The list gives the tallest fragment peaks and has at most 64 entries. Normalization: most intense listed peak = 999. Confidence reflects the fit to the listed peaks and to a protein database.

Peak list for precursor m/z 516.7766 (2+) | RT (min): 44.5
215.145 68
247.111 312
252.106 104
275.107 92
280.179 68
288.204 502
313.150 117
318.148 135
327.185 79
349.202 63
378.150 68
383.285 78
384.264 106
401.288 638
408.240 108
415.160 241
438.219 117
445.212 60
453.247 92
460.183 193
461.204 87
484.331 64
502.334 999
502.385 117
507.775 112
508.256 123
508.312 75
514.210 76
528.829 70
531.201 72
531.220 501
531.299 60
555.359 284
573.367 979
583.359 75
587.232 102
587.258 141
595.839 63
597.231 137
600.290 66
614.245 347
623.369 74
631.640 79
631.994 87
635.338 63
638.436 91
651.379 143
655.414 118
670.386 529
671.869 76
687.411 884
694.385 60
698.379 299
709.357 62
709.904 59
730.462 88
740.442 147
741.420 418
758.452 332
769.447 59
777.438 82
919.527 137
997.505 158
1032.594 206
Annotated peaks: 288.20 is y2, 401.29 is y3, 502.33 is y4, 573.37 is y5, 687.41 is y6, 758.45 is y7, 275.11 is b2, 460.18 is b4, 531.22 is b5, 384.26 is y3-17, 484.33 is y4-18, 555.36 is y5-18, 670.39 is y6-17, 740.44 is y7-18, 741.42 is y7-17, 247.11 is a2, 318.15 is a3, 507.78 is precursor-18^2+
Ranked matches: {"(-17.03)-QYANATLLR": "very high"}
Mods: cyclisation to pyroglutamate on the N-terminus; Formula: C46H73N13O14; Monoisotopic mass: 1031.5400 Da; Share of listed intensity explained: 60%; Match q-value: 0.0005; Neutral mass: 1031.539 Da

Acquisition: Proteolysis was carried out with trypsin. The mass spectrometer was timsTOF Pro.